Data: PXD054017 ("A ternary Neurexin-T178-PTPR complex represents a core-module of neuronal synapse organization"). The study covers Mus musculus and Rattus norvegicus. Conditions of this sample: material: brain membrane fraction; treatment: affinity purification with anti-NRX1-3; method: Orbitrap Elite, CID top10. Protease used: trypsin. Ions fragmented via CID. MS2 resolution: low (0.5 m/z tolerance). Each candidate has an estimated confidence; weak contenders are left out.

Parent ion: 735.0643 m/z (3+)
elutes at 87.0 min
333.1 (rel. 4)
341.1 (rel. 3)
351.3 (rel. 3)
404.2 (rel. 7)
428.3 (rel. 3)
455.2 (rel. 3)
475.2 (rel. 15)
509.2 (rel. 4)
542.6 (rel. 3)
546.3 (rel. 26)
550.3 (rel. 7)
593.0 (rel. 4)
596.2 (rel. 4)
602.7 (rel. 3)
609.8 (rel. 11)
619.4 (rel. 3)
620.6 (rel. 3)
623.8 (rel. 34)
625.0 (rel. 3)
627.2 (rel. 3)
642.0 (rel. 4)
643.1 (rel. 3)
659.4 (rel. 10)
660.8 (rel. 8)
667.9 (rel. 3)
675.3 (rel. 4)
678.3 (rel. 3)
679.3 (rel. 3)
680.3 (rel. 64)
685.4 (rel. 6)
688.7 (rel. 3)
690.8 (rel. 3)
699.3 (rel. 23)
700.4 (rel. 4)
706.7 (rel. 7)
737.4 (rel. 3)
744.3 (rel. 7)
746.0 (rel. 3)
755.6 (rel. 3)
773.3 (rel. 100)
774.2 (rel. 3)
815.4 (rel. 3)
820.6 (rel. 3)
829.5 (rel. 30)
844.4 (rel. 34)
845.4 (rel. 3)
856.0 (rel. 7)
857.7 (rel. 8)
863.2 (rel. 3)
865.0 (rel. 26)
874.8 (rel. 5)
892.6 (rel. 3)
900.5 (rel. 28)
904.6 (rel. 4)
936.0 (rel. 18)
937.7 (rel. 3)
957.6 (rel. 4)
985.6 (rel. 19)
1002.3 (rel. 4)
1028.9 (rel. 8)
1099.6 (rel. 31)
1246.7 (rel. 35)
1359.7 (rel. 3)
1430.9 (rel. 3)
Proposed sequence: unassigned
Precursor neutral mass: 2202.171 Da